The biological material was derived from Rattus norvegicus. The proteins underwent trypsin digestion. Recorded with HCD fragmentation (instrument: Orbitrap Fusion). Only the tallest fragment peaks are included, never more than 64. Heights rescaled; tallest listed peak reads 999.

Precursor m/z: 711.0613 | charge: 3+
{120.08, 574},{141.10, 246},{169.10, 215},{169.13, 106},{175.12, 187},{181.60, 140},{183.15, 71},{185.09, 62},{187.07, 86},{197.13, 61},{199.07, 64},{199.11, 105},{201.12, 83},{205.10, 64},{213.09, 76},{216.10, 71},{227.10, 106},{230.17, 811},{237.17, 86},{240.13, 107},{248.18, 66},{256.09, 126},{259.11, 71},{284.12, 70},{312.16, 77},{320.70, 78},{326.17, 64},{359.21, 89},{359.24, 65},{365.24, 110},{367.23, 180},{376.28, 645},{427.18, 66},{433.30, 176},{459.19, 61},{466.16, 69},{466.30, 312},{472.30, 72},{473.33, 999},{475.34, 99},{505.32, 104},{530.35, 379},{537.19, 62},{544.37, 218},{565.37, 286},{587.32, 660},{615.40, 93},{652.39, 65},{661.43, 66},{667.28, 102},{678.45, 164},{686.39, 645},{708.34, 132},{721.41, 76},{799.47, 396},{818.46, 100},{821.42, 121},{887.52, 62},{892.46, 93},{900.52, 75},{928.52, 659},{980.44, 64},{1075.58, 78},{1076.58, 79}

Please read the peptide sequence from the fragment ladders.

Precursor (3+) at m/z 711.0613: neutral mass 2130.162 Da.

The y series goes from the C-terminus, and its starting value is water plus a proton (19.018):
y1 376.28: +357.26 = K(+229.16)
y2 473.33: +97.05 = P
y3 544.37: +71.04 = A
y4 615.40: +71.03 = A
Spacing between the final y ion and MH+: 1515.77 = a gap, left open

b ions in order from the N-terminus, measured from a proton (1.007):
b1 359.21: +358.20 = E with the terminal +229.16
b2 472.30: +113.09 = L/I
b3 587.32: +115.02 = D
b4 686.39: +99.07 = V
b5 799.47: +113.08 = L/I
b6 928.52: +129.05 = E
b7 1075.58: +147.06 = F

Joining the ladders at b 1075.58 and y 615.40: 441.20 = a gap, left open

Result: [TMT6plex]-ELDVLEF[441.20]AAPK[TMT6plex], incomplete where a mass is shown. Leu and Ile weigh the same, so both are written L.

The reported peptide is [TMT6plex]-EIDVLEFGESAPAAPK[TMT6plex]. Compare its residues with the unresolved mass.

441.20 Da is GESAP, whose residues add up to 441.186.
Peptide mass: 2130.161 Da (calculated).

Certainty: 99%
What each peak is: imm. F at 120.08, internal AP-28 at 141.10, internal AP at 169.10, internal GE at 187.07, internal FG at 205.10, intact tag at 230.17, y2(2+) at 237.17, internal APA at 240.13, b1 at 359.21, y1 at 376.28, b2 at 472.30, y2 at 473.33, y3 at 544.37, b3 at 587.32, y4 at 615.40, b4 at 686.39, b5 at 799.47, a6 at 900.52, b6 at 928.52, b7 at 1075.58, b7+i at 1076.58